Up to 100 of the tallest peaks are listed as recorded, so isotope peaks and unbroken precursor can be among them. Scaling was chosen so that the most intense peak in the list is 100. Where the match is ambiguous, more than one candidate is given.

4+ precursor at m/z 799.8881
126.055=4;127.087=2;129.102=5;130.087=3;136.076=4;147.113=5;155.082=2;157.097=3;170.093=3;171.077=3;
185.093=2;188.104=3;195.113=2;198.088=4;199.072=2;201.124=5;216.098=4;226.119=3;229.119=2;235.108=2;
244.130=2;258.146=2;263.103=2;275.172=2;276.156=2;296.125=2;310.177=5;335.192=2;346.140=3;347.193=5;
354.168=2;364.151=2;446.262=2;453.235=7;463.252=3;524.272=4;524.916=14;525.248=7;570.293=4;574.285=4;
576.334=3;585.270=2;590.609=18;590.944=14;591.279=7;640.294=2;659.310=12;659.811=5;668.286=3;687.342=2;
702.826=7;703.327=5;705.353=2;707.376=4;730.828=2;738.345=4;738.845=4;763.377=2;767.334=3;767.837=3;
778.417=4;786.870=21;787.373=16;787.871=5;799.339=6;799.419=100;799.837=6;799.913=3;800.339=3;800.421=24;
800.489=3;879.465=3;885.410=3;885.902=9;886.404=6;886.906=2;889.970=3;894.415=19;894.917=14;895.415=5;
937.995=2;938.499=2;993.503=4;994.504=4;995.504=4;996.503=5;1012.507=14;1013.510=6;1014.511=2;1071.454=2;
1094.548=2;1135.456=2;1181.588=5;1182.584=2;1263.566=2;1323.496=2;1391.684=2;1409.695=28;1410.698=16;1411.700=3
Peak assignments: y1 = 147.113; y3 = 335.192; y4 = 463.252; y5 = 576.334; y6 = 707.376; y7 = 778.417; y8 = 879.465; y9 = 993.503; y10 = 1094.548; y11 = 1181.588; y13 = 1409.695; y13++ = 705.353; y1-H2O = 129.102; y1-NH3 = 130.087; y13-H2O = 1391.684; b15-NH3++ = 885.410; y9 iso1 = 994.504; y9 iso2 = 995.504; y11 iso1 = 1182.584; y13 iso1 = 1410.698; y13 iso2 = 1411.700
Ranked matches:
1) DAEEWFHTKSAELNKEVSTNTAMIQTSK via the M+1 peak, probability 75%
2) DAEEWFHTKSAELN[Deamidated]KEVSTNTAMIQTSK, probability 15%
A deamidated peptide is hard to tell from a heavier isotope of the unmodified one.
Taxon: Homo sapiens
Precursor neutral mass: 3195.523 Da (M+1 peak)

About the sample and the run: The biological material was derived from Homo sapiens. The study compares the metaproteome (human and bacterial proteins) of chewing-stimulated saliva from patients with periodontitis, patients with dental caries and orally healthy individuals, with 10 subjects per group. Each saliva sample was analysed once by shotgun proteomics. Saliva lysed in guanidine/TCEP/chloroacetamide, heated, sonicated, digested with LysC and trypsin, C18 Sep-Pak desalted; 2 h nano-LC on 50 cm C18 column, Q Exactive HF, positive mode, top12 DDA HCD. The sample: material: stimulated saliva; extract: LysC and trypsin digest; method: nano-LC C18 reversed phase, Q Exactive HF, top12 DDA HCD. The proteins were cleaved with trypsin. For these spectra the fragmentation method was HCD.